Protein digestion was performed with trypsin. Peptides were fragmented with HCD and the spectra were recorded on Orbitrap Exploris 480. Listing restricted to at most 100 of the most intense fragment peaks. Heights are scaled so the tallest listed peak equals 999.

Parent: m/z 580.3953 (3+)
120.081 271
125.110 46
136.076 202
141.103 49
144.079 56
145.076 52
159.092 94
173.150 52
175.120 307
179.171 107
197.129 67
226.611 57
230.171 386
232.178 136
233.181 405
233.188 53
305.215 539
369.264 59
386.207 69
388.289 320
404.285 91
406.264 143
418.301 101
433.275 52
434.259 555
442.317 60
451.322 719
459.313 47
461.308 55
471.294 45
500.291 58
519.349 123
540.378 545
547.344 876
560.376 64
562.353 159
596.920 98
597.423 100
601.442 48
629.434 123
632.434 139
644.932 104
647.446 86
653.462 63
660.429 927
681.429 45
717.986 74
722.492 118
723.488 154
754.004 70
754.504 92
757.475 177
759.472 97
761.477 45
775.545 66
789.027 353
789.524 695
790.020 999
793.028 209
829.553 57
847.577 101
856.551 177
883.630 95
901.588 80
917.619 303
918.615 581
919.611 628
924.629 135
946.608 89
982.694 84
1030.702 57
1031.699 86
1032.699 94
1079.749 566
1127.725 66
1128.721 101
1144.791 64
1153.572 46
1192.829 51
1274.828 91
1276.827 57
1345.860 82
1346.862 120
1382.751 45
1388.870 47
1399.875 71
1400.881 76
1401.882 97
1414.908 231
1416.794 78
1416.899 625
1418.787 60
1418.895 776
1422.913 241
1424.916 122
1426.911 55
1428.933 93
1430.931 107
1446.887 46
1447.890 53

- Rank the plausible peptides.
  #1 [+304.2071]-ELLPVK[+304.2071]K[+304.2071], probability 0.99

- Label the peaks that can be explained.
    451.32 y1+
  883.63 y2+
  442.32 y2++
  982.69 y3+
  1079.75 y4+
  540.38 y4++
  1192.83 y5+
  596.92 y5++
  653.46 y6++
  434.26 b1+
  547.34 b2+
  660.43 b3+
  757.48 b4+
  856.55 b5+
  644.93 b6++
  406.26 a1+
  519.35 a2+
  632.43 a3+
  629.43 int. PVK[+304.2071]
  305.22 tag ion
  597.42 y5++ M+1

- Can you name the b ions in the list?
  b1, b2, b3, b4, b5 and b6.

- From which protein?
  ATP-dependent RNA helicase A (Dhx9, O70133), residues 388 to 394.

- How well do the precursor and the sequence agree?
  The calculated m/z comes out at 580.3919, for an error of +5.9 ppm.

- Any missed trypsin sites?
  Uncut after K6; total 1.